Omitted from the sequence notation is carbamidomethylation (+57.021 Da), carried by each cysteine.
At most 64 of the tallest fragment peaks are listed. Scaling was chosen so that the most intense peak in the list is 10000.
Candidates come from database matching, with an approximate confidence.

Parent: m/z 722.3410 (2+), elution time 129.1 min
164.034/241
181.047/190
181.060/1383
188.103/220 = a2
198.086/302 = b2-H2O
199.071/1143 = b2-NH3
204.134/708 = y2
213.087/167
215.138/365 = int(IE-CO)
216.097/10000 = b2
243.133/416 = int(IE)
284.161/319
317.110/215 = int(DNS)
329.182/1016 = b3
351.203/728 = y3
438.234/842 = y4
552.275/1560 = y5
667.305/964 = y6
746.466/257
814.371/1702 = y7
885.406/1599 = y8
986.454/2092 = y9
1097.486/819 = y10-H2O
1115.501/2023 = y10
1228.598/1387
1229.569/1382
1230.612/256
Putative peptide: SQIETAFDNSFGK, 99%
Molecular formula: C63H94N16O23 | Bond coverage: 10 of 12 | Neutral mass: 1442.667 Da | Termini: one end was not made by the enzyme

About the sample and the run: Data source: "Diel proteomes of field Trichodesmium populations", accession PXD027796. Sample details: organism: Trichodesmium; material: colonies of mixed morphology; setting: open ocean surface, subtropical Atlantic; extract: SDS protein extract, tryptic digest. The enzyme used for digestion was trypsin. Recorded on Q Exactive HF.